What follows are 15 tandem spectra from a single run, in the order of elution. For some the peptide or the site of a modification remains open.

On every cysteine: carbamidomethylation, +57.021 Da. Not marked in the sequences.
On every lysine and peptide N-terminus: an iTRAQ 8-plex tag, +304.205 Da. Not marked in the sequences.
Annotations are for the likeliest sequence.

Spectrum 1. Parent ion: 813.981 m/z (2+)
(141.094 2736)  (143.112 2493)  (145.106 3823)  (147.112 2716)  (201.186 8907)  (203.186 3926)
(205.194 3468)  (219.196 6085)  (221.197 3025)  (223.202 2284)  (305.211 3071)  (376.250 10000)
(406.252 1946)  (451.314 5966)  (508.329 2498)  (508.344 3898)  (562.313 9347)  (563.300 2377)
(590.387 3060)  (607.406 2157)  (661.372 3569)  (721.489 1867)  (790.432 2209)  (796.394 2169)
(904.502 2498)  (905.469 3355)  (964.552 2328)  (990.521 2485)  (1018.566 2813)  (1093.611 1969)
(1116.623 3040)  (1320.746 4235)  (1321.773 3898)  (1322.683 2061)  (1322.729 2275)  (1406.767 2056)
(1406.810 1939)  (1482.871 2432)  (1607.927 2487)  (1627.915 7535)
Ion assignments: tag ion 305.211, y1 451.314, b3 590.387, b7 990.521
Interpretation: TLAEEAAWK (90%)

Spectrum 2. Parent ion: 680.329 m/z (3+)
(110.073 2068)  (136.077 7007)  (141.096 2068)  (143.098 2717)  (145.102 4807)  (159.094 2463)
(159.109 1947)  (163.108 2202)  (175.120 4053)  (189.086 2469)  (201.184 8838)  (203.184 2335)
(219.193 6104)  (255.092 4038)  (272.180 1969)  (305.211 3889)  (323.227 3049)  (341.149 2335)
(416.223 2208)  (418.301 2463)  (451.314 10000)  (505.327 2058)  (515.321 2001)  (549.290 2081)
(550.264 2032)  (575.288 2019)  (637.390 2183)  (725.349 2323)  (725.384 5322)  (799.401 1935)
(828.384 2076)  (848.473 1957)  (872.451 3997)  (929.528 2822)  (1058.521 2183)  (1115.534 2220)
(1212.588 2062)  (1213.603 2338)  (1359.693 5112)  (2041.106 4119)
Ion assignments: y1 175.120, y2 272.180, b2 549.290, y6 725.384, y7 872.451, y9 1058.521, y10 1115.534, y11 1212.588
Interpretation: DEMFPGGEFPNQNPR (90%)

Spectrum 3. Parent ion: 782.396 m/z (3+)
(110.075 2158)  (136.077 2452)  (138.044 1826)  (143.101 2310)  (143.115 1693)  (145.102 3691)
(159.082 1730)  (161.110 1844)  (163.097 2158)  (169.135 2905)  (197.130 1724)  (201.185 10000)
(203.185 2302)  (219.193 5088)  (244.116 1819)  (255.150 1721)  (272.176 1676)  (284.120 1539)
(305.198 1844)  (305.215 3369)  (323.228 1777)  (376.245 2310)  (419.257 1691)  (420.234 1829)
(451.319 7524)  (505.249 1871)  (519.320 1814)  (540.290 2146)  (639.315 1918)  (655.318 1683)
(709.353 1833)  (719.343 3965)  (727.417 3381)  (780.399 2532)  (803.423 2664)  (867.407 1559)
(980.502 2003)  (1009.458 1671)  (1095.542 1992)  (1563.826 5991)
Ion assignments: tag ion 305.215, b1 376.245, y1 451.319, b4 709.353, y3 727.417, b5 780.399, b6-CH4SO 803.423, b6 867.407, b7 980.502
Interpretation: AM(ox)DAASINPGEQIFEK (90%)

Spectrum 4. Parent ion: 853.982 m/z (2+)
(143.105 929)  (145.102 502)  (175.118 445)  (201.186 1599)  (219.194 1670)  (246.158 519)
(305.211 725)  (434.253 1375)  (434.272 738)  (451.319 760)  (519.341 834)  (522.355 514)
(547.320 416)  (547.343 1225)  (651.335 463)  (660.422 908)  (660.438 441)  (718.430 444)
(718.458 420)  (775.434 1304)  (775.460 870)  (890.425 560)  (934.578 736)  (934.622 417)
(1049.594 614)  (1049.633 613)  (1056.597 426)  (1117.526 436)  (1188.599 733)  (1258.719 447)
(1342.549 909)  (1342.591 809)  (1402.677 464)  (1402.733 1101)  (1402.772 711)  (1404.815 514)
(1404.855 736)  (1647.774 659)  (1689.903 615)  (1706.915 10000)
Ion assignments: y1 175.118, y2 246.158, tag ion 305.211, b2 519.341, y12++ 651.335, b4 718.430, y8 890.425, y11 1188.599, parent 1706.915
Interpretation: TLAQVIGSEEEAR (90%)

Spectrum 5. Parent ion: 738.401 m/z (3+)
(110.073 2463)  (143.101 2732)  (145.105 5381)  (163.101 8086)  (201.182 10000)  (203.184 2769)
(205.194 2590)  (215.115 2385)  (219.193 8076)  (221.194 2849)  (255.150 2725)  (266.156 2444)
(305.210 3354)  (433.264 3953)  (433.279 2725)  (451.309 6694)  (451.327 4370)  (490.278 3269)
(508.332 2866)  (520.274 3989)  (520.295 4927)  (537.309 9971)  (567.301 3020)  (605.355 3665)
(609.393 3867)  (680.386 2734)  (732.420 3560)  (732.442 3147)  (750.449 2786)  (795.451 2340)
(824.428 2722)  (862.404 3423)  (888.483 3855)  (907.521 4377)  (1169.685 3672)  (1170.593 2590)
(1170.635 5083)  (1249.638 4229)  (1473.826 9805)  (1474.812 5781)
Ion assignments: b1 433.264, y1 451.327, b4 732.420, y4-H2O 732.442, y4 750.449, b6-H2O 888.483, b9 1249.638
Interpretation: QGLESSVEDLTNNAK (90%)

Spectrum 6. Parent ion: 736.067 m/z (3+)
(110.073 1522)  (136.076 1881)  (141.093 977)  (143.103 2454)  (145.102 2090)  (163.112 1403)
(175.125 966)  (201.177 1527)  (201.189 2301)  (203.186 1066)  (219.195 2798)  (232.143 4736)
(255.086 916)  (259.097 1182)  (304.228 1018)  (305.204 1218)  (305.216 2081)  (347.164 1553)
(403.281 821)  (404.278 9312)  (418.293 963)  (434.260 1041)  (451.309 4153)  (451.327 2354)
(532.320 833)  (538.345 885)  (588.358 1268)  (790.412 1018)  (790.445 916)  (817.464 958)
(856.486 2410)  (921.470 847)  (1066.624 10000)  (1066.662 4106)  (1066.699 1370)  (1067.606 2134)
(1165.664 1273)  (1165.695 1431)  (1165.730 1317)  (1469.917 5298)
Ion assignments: Imm-H 110.073, b4 790.412, b5 921.470
Interpretation: NELEMINDEILHK (60%)

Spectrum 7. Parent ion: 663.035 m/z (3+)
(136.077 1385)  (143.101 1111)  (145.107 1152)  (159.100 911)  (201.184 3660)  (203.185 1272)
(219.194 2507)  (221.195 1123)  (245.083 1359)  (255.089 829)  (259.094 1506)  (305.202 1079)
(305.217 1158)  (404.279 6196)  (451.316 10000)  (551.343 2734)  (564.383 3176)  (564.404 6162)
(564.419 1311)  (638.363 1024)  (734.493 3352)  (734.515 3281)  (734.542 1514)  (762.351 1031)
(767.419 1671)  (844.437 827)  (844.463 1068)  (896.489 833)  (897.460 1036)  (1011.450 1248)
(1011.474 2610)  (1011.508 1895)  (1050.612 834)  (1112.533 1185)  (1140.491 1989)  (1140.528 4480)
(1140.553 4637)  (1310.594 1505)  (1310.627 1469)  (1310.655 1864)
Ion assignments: b1 404.279, y1 451.316, b2 551.343, y2 564.404, y4 734.515, b4 767.419, b6 1011.508, a7 1112.533, b7 1140.528, b9 1310.655
Interpretation: VFSEEDEIGILK (99%)

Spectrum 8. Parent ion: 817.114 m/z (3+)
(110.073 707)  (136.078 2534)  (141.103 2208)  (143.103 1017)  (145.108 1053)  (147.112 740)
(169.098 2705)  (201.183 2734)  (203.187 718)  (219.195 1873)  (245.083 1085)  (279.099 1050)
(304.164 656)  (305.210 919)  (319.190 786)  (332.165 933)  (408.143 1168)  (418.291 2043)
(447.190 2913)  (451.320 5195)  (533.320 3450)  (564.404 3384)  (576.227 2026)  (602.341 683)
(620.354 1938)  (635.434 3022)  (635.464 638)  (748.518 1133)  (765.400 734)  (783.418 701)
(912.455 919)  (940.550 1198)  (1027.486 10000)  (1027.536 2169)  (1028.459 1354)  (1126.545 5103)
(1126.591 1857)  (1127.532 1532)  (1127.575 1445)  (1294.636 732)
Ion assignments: Imm-Y 136.078, tag ion 305.210, b1 418.291, y1 451.320, b2 533.320, y2 564.404, int PAYDE 576.227, b3-H2O 602.341, b3 620.354, y3 635.434, y4 748.518, b4-H2O 765.400, b4 783.418, b5 912.455, b6 1027.486, b7 1126.545, b9 1294.636
Interpretation: IDSYEDVPAYDELALK (99%)

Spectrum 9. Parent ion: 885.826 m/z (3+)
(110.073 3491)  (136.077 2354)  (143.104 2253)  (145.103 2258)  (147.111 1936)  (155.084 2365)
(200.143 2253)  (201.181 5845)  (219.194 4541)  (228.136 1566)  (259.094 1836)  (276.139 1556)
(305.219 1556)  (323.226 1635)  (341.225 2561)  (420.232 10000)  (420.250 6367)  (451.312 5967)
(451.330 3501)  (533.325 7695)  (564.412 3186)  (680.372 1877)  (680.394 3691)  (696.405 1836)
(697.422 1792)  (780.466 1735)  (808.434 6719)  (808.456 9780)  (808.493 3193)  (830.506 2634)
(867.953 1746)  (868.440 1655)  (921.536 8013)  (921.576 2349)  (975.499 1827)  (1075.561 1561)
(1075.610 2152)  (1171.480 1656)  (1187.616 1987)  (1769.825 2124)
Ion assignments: Imm-H 110.073, int PG 155.084, y1 451.312, b2 533.325, y2 564.412, b3 680.394, b4 808.456, y4 830.506, y13++ 867.953, b5 921.536, b7 1075.610
Interpretation: DIFQIPGMSSTVNMEHIK (99%)

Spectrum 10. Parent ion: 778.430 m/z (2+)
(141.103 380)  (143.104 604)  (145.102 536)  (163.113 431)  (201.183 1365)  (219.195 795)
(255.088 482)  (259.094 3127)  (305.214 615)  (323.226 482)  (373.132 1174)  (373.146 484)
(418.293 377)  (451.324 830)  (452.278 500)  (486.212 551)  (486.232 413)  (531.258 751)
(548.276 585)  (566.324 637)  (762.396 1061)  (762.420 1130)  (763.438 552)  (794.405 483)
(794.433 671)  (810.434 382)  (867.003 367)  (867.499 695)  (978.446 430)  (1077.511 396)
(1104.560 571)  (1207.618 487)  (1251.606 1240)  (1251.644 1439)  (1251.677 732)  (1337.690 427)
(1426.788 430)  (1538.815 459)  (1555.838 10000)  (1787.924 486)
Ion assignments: tag ion 305.214, b1 452.278, y4-NH3 531.258, y4 548.276, b2 566.324, y6 762.420, b4 794.433, y9 1104.560, parent 1555.838
Interpretation: FNIDLTPFRE (90%)

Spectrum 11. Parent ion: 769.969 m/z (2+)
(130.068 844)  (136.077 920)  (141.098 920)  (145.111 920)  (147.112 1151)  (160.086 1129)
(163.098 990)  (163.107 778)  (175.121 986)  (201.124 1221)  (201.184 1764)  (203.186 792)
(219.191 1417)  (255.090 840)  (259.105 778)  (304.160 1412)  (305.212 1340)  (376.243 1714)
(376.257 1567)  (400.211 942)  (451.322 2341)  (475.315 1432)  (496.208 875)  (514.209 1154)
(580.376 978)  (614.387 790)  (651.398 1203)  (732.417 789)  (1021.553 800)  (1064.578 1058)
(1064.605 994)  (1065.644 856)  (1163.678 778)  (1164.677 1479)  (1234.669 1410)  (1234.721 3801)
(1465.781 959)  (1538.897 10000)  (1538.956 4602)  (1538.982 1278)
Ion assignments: Imm-Y 136.077, y1 175.121, tag ion 305.212, b1 376.243, b2 475.315, y10 1064.605, y11 1163.678, b9 1164.677
Interpretation: AVTAAAVIYSLR (90%)

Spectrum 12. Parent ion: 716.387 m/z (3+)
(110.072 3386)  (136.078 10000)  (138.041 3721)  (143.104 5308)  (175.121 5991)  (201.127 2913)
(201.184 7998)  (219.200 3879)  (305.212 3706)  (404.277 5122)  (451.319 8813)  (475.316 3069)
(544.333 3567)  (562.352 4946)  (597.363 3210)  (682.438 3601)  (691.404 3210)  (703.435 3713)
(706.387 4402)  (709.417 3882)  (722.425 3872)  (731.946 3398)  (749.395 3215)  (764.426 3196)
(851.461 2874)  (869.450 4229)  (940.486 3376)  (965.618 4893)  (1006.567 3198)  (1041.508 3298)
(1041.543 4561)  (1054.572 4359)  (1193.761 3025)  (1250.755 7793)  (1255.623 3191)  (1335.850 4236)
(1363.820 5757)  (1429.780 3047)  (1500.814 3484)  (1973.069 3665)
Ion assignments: y1 175.121, tag ion 305.212, b1 404.277, b2 475.316, b3-H2O 544.333, b3 562.352, b4-H2O 691.404, b4 709.417, y6 764.426, y7 851.461
Interpretation: VASFINASDSSEIVFTR (90%)

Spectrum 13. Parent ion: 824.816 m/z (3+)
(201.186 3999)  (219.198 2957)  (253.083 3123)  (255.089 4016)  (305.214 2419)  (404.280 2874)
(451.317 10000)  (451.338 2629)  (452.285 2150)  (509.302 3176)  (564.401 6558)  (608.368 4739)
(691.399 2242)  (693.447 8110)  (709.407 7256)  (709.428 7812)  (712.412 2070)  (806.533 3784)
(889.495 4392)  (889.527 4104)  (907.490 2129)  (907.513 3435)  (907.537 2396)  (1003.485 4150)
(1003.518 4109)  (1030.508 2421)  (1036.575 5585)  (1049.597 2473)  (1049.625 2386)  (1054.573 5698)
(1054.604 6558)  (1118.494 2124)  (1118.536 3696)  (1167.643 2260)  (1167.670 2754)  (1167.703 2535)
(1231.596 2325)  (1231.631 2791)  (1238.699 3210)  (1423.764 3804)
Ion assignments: tag ion 305.214, y1 451.317, b1 452.285, b2 509.302, y2 564.401, b3 608.368, b4-H2O 691.399, y3 693.447, b4 709.428, y4 806.533, b6-H2O 889.495, b6 907.513, b7-H2O 1036.575, y6 1049.625, b7 1054.573, b8 1167.670, b9 1238.699, b11 1423.764
Interpretation: FGVTPTFLANADQLEIK (99%)

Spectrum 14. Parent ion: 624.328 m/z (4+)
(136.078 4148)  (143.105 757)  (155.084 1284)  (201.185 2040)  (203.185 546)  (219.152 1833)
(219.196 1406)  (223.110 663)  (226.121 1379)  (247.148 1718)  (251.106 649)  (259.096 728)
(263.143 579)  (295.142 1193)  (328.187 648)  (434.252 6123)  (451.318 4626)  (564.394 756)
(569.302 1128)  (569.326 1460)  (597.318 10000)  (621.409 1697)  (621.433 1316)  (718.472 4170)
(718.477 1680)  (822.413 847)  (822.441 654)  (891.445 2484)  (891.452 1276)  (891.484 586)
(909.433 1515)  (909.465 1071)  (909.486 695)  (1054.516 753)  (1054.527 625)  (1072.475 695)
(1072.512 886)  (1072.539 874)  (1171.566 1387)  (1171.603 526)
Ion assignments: Imm-Y 136.078, int PQ 226.121, int VID 328.187, b1 434.252, y1 451.318, y2 564.394, a2 569.326, b2 597.318, y3 621.433, y4 718.477, b4 822.441, b5-H2O 891.452, b5 909.465, b6-H2O 1054.516, b6 1072.512, b7 1171.603
Interpretation: EYPQSYVFVIDMPGLK (99%)

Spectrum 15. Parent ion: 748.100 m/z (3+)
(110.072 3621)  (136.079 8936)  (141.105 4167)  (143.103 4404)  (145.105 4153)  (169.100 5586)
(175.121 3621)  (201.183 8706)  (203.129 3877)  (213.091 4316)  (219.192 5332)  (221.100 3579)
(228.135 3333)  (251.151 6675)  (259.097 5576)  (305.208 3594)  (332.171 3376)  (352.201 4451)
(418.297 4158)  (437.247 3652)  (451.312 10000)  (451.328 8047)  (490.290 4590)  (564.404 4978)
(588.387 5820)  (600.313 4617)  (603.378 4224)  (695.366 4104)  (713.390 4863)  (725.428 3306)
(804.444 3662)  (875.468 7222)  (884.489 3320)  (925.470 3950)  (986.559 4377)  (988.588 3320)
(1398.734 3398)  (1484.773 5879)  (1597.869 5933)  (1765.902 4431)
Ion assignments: Imm-Y 136.079, b1 418.297, y1 451.312, b5 804.444, b6 875.468
Interpretation: IVDGDALAAISYLQGK (65%)

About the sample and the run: The sample was sourced from Arachis hypogaea. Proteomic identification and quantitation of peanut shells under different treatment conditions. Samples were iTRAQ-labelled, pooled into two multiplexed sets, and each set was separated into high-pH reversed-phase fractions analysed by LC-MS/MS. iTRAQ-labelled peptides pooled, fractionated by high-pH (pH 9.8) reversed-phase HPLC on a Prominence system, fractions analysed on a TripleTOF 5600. Experimental condition: run type: fraction series; material: shell; extract: high-pH reversed-phase peptide fraction; itraq channels: mixed treatment conditions. The protein sample was treated with trypsin for digestion. The measurements were made on TripleTOF 5600.